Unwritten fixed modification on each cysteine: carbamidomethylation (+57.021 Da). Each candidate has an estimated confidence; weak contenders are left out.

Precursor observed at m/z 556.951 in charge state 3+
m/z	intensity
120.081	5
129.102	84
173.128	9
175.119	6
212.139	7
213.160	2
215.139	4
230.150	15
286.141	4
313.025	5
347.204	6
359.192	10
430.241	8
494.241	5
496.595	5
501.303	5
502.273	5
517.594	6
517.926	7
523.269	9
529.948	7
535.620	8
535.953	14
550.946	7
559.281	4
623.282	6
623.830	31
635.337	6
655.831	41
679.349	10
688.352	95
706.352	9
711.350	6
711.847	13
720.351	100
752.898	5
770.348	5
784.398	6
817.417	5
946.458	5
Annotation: 175.119 [y1] | 347.204 [y3] | 494.241 [y4] | 623.282 [y5] | 770.348 [y6] | 655.831 [y11++] | 720.351 [y12++] | 784.398 [y13++] | 523.269 [y13+++] | 230.150 [b2] | 359.192 [b3] | 430.241 [y4-CH4SO] | 559.281 [y5-CH4SO] | 706.352 [y6-CH4SO] | 623.830 [y11-CH4SO++] | 688.352 [y12-CH4SO++] | 711.350 [y12-H2O++] | 212.139 [b2-H2O] | 535.620 [p-CH4SO+++] | 550.946 [p-H2O+++] | 286.141 [internal-EGV] | 120.081 [imm. F] | 535.953 [p-CH4SO+++ isotope]
Possible identities:
  TKEGVREVFEM[+15.9949]ATR | 99%
Modifications: oxidation on M11 | Calculated mass: 1667.8301 Da | Backbone bonds with an ion: 8 of 13 | Order not shown by the fragments: G4-V8, A12-T13

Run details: The sample derives from Homo sapiens. Enzymatic digestion was performed using trypsin. MS/MS fragmentation: HCD.